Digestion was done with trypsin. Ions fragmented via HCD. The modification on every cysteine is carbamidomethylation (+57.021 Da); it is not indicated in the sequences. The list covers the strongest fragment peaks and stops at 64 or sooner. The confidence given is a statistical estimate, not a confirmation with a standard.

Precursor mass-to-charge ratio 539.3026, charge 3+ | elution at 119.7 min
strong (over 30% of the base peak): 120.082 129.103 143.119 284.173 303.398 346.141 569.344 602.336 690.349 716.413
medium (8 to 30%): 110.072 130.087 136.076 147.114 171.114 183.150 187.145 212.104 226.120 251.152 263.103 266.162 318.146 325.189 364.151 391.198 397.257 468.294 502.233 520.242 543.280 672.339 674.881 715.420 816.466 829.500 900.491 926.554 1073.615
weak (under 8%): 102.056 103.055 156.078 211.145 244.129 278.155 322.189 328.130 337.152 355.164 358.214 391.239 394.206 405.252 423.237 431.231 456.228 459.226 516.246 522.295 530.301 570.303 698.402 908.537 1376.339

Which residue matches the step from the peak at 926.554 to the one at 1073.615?
The observed gap, 147.061, agrees with the residue mass of phenylalanine (F), 147.068.

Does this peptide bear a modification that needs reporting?
No, nothing to report.

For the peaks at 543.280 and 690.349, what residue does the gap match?
Between the peaks lies a gap of 147.069, matching phenylalanine (F), for which the residue mass is 147.068.

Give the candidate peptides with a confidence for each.
GLEDKFPLFTAIHK (99%)

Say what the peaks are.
[(143.119, "a2"), (120.082, "imm. F"), (129.103, "y1-18"), (716.413, "y6"), (690.349, "b6"), (284.173, "y2"), (569.344, "y5"), (926.554, "y8"), (110.072, "imm. H"), (171.114, "b2"), (266.162, "y2-18"), (147.114, "y1"), (900.491, "b8"), (468.294, "y4"), (520.242, "internal-EDKF"), (130.087, "y1-17"), (183.150, "internal-PL-28"), (1073.615, "y9"), (829.500, "y7"), (397.257, "y3"), (391.198, "internal-DKF"), (251.152, "internal-IH"), (672.339, "b6-18"), (543.280, "b5"), (102.056, "imm. E"), (244.129, "internal-DK"), (698.402, "y6-18"), (358.214, "internal-FPL"), (423.237, "internal-TAIH"), (908.537, "y8-18"), (322.189, "internal-AIH"), (530.301, "internal-PLFTA"), (211.145, "internal-PL"), (394.206, "b7^2+")]

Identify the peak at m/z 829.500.
The ion y7 accounts for m/z 829.500: the last 7 residues (LFTAIHK), charge 1+.

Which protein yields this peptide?
Glycerol-3-phosphate dehydrogenase [NAD(+)], cytoplasmic (Gpdh1, P13706), residues 315 to 328; it is shared, with other genes numbering 1.